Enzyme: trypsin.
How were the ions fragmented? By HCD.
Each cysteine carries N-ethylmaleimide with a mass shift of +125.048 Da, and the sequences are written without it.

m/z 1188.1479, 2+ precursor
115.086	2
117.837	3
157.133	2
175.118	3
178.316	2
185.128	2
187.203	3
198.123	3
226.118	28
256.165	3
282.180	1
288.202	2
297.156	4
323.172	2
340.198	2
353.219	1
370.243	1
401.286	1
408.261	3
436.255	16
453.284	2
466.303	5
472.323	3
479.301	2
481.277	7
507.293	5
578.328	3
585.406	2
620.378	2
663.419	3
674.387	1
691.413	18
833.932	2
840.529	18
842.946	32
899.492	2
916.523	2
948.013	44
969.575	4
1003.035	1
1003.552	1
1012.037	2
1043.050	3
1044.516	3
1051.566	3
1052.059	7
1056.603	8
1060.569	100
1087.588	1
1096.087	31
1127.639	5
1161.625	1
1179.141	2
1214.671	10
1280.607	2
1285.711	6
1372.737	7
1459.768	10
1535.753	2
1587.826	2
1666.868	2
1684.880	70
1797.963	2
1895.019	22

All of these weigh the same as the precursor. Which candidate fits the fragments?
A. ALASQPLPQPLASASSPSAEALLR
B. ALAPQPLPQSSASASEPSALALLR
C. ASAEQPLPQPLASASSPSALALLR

Candidate B: ALAPQPLPQSSASASEPSALALLR.

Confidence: 0.99
What each peak is:
ion	m/z
a2	157.133
y1	175.118
b2	185.128
int(PQ-CO)	198.123
int(PQ)	226.118
b3	256.165
int(LAP)	282.180
y2	288.202
int(APQ)	297.156
int(PQP)	323.172
b4	353.219
y3	401.286
int(PQPL)	436.255
a5	453.284
y4	472.323
b5	481.277
b6	578.328
y5	585.406
a7	663.419
b7-NH3	674.387
b7	691.413
y17-H2O^2	833.932
y8	840.529
y17^2	842.946
y18^2	899.492
b9	916.523
y19^2	948.013
y9	969.575
y20-H2O^2	1003.035
b10	1003.552
y20^2	1012.037
y21-H2O^2	1051.566
y21-NH3^2	1052.059
y10	1056.603
y21^2	1060.569
y22^2	1096.087
y11	1127.639
b12	1161.625
p-H2O^2	1179.141
y12	1214.671
y13	1285.711
y14	1372.737
y15	1459.768
b16	1535.753
y16	1587.826
y17-H2O	1666.868
y17	1684.880
y18	1797.963
y19	1895.019